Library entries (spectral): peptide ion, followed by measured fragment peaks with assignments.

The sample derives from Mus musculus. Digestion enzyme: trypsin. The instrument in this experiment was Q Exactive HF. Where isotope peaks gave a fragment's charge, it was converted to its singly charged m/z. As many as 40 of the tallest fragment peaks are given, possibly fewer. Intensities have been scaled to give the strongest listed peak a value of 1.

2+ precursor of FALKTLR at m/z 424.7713
-----
	[110.072, 0.221]
	[116.071, 0.109]
	[120.081, 1.000] "imm F"
	[129.103, 0.811]
	[130.087, 0.139]
	[136.076, 0.173]
	[147.113, 0.269]
	[157.134, 0.220] "internal AL-CO"
	[173.129, 0.187]
	[175.120, 0.731] "y1"
	[185.129, 0.123] "internal AL"
	[191.118, 0.520] "a2"
	[199.181, 0.361]
	[201.124, 0.163]
	[204.135, 0.103]
	[217.083, 0.113]
	[219.113, 0.344] "b2"
	[249.595, 0.098]
	[288.204, 0.228] "y2"
	[331.112, 0.124]
	[351.238, 0.270] "y6 2+"
	[359.241, 0.859]
	[362.667, 0.108]
	[385.257, 0.155]
	[385.669, 0.101]
	[389.252, 0.403] "y3"
	[458.310, 0.222]
	[498.182, 0.109]
	[515.208, 0.204]
	[517.347, 0.612] "y4"
	[559.358, 0.093]
	[622.256, 0.326]
	[630.432, 0.959] "y5"
	[669.283, 0.116]
	[701.469, 0.245] "y6"
	[713.432, 0.100]
	[735.341, 0.091]
	[752.320, 0.109]
	[770.331, 0.262]
	[848.538, 0.455] "prec"
-----
Est. probability: 0.99